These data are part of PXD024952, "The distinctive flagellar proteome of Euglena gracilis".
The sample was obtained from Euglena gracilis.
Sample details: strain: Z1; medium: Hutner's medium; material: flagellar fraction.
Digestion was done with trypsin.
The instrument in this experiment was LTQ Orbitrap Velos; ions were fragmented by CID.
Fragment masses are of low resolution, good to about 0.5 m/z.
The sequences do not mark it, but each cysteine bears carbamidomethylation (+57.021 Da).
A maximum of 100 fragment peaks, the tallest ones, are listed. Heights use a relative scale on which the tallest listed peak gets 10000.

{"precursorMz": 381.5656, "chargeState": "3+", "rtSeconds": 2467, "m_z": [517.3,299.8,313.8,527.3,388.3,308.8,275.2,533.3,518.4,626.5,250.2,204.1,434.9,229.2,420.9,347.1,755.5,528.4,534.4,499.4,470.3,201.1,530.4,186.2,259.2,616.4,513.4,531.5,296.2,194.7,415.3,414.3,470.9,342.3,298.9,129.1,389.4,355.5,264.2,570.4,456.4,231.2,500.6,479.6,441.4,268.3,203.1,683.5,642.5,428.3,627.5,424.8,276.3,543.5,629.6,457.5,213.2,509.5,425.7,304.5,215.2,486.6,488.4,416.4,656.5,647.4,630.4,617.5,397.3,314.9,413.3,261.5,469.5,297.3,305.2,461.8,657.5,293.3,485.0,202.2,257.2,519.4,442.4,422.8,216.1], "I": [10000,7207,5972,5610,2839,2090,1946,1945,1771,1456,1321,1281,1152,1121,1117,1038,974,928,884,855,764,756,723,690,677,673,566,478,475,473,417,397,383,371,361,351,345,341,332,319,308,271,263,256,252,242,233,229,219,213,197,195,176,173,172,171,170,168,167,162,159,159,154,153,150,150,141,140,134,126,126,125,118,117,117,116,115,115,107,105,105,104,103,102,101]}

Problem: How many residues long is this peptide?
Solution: Residues: 11.

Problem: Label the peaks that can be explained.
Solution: 194.7 (y4++), 204.1 (y2), 250.2 (y5-H2O++), 259.2 (y5++), 264.2 (b5++), 275.2 (y3), 299.8 (y6-H2O++), 308.8 (y6++), 313.8 (b6++), 388.3 (y4), 389.4 (y4 M+1), 414.3 (b4), 434.9 (b8++), 517.3 (y5), 518.4 (y5 M+1), 527.3 (b5), 528.4 (b5 M+1), 616.4 (y6), 617.5 (y6 M+1), 626.5 (b6), 627.5 (b6 M+1), 755.5 (b7)

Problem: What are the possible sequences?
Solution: GKIDIVELAGK
Reliability: 99%

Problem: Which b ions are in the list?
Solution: b4, b5, b6, b7 and b8.

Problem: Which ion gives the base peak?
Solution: m/z 517.3 is labelled y5, which refers to the last 5 residues (ELAGK), charge 1+.

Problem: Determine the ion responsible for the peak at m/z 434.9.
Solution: m/z 434.9 is labelled b8++, which refers to the first 8 residues (GKIDIVEL), charge 2+.

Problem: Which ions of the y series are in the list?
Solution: y2, y3, y4, y5 and y6.